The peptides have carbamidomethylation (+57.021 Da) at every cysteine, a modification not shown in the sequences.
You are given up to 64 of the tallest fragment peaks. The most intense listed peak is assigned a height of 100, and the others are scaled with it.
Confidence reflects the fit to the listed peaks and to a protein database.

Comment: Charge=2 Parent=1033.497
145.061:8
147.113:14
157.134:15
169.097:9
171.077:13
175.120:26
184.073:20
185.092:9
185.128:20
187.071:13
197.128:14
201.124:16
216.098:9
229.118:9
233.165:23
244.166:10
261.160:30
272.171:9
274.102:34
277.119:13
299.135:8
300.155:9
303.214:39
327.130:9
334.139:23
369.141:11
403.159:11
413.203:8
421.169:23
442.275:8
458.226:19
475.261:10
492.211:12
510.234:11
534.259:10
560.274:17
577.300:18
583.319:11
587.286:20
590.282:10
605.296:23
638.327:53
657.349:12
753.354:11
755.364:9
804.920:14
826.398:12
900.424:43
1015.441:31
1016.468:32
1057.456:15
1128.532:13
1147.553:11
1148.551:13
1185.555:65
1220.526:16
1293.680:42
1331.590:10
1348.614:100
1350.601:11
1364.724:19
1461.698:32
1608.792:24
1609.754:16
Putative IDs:
* LASGEFIYGIDFDYGDRK (confident)
Elemental formula: C95H136N22O30
Calculated monoisotopic mass: 2064.9793 Da
Matched intensity: 64%
Source protein: Low-density lipoprotein receptor-related protein (lrp-1, Q04833)
Fragment matches: 147.11 -> y_1 | 303.21 -> y_2 | 475.26 -> y_4 | 638.33 -> y_5 | 753.35 -> y_6 | 900.42 -> y_7 | 1015.44 -> y_8 | 1128.53 -> y_9 | 1185.56 -> y_10 | 1348.61 -> y_11 | 1461.70 -> y_12 | 1608.79 -> y_13 | 185.13 -> b_2 | 458.23 -> b_5 | 605.30 -> b_6 | 1331.59 -> y_11-NH3 | 587.29 -> b_6-H2O | 1148.55 -> b_11-H2O | 157.13 -> a_2 | 244.17 -> a_3 | 577.30 -> a_6 | 145.06 -> int(SG) | 187.07 -> int(GE) | 201.12 -> int(ID-CO) | 216.10 -> int(ASG) | 229.12 -> int(ID) | 233.17 -> int(FI-CO) | 261.16 -> int(FI) | 274.10 -> int(SGE) | 277.12 -> int(EF) | 334.14 -> int(GEF) | 421.17 -> int(SGEF)

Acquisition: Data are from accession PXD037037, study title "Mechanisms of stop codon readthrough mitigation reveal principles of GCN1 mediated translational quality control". Species in the dataset: Caenorhabditis elegans and Homo sapiens. Protease: trypsin. Instrument = Q Exactive HF; fragmentation = HCD.